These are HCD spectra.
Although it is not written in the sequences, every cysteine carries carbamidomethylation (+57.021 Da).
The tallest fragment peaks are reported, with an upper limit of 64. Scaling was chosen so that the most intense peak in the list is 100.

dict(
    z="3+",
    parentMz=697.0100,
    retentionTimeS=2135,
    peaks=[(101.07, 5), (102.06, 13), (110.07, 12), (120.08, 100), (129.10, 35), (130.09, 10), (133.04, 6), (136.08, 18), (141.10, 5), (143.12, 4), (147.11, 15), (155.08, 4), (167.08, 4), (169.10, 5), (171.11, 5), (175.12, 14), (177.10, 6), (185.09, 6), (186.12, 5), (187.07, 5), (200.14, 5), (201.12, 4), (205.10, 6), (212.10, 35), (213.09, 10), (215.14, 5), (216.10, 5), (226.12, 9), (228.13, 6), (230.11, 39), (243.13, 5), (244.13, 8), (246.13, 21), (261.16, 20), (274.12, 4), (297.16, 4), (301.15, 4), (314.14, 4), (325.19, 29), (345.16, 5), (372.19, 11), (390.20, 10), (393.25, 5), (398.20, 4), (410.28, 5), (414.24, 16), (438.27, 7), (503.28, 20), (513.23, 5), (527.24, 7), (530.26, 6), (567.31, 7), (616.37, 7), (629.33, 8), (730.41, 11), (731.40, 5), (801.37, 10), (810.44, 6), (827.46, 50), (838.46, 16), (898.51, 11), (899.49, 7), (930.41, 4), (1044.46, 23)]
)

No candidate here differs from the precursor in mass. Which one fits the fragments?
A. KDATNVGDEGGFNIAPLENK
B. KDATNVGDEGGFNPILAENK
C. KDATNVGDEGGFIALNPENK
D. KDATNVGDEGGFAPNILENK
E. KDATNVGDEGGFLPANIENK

KDATNVGDEGGFAPNILENK, choice D.

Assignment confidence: 99%
Matched peaks:
- 102.06: imm. E
- 120.08: imm. F
- 129.10: y1-H2O
- 130.09: y1-NH3
- 141.10: AP-CO internal
- 147.11: y1
- 169.10: AP internal
- 177.10: GF-CO internal
- 187.07: DA internal
- 200.14: NI-CO internal
- 205.10: GF internal
- 212.10: PN internal
- 215.14: LE-CO internal
- 216.10: TN internal
- 226.12: b2-H2O
- 228.13: NI internal
- 243.13: LE internal
- 244.13: b2
- 261.16: y2
- 297.16: b3-H2O
- 325.19: PNI internal
- 372.19: y3-H2O
- 390.20: y3
- 398.20: b4-H2O
- 414.24: y7²⁺
- 438.27: PNIL internal
- 503.28: y4
- 513.23: b5-NH3
- 530.26: b5
- 567.31: PNILE internal
- 616.37: y5
- 629.33: b6
- 730.41: y6
- 801.37: b8
- 810.44: y7-NH3
- 827.46: y7
- 898.51: y8
- 930.41: b9
- 1044.46: b11